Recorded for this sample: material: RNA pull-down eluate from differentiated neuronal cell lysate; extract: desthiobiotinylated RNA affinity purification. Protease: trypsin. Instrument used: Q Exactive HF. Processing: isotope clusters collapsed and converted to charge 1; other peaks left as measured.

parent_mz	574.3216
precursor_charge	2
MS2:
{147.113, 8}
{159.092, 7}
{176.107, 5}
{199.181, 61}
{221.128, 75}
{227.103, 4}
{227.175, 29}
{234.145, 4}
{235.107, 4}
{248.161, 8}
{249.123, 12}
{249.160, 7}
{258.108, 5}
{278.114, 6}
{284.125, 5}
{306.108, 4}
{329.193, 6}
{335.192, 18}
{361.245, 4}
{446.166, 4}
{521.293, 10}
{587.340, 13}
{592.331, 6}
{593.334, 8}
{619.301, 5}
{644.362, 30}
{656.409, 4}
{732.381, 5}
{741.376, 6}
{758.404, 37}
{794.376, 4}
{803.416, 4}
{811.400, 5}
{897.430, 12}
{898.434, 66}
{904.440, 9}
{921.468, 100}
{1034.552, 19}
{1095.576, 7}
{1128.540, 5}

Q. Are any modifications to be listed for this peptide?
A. None to report.

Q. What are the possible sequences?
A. ILYNGPEITK - 99%

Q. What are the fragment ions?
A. 147.113 y1 | 248.161 y2 | 361.245 y3 | 587.340 y5 | 644.362 y6 | 758.404 y7 | 921.468 y8 | 1034.552 y9 | 227.175 b2 | 741.376 y7-17 | 904.440 y8-17 | 199.181 a2 | 227.103 internal PE | 278.114 internal YN | 284.125 internal GPE

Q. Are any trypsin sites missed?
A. No, none.

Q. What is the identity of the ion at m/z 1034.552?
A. That peak, m/z 1034.552, is y9: the last 9 residues (LYNGPEITK), charge 1+.

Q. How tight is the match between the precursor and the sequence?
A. The calculated m/z is 574.3215, so the error is +0.2 ppm.

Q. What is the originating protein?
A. HECT domain E3 ubiquitin protein ligase 4 (Hectd4, E9Q2E4), residues 1215 to 1224.